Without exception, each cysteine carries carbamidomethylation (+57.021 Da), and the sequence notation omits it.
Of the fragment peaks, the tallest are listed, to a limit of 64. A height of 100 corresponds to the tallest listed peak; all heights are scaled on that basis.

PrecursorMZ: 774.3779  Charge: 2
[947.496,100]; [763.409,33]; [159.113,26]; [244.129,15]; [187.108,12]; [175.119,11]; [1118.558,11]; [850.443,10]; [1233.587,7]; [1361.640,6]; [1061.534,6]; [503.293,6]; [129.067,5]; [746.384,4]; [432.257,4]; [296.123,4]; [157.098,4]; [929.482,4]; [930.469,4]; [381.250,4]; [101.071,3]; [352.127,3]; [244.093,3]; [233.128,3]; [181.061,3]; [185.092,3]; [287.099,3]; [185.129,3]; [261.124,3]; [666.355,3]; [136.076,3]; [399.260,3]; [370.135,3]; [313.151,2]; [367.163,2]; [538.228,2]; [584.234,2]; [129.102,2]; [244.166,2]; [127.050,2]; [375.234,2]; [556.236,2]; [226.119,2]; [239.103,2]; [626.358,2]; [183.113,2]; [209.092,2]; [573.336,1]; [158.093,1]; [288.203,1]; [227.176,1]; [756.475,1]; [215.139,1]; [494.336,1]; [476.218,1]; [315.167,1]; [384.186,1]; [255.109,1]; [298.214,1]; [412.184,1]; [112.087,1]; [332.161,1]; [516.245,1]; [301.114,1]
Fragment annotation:
int GA-CO 101.071
imm. R-NH3 112.087
int GA 129.067
int VG-CO 129.102
imm. Y 136.076
int VG 157.098
y1-NH3 158.093
a2 159.113
y1 175.119
int PS 185.092
b2 187.108
b3-H2O 226.119
int PY-CO 233.128
int GAD 244.093
b3 244.129
int PY 261.124
int DGN 287.099
y2 288.203
int GADG 301.114
b4 315.167
int PYA 332.161
y3 375.234
b5-H2O 412.184
y4 432.257
y5 503.293
int PSPYA 516.245
b7-NH3 584.234
y6 666.355
y7-NH3 746.384
y7 763.409
y8 850.443
y9-H2O 929.482
y9-NH3 930.469
y9 947.496
y10 1061.534
y11 1118.558
y12 1233.587
y14 1361.640
Match: SVGADGNPSPYAGSIR
Reliability: confident, 99%
Modifications: none | Molecular formula: C65H102N20O24 | Calculated mass: 1546.7376 Da | Cleavages seen: 14 of 15 | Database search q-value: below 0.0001 | Protein match: Uncharacterized protein (HMPREF9195_00522, A0AA87NUL4) | Residues: 202-217 | Measured neutral mass: 1546.741 Da | Residues whose order the peaks leave open: S1-V2

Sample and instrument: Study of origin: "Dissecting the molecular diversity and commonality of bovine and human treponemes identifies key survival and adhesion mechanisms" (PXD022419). Sample conditions: material: cell pellet. The peptides come from proteins digested with trypsin. MS used: Q Exactive.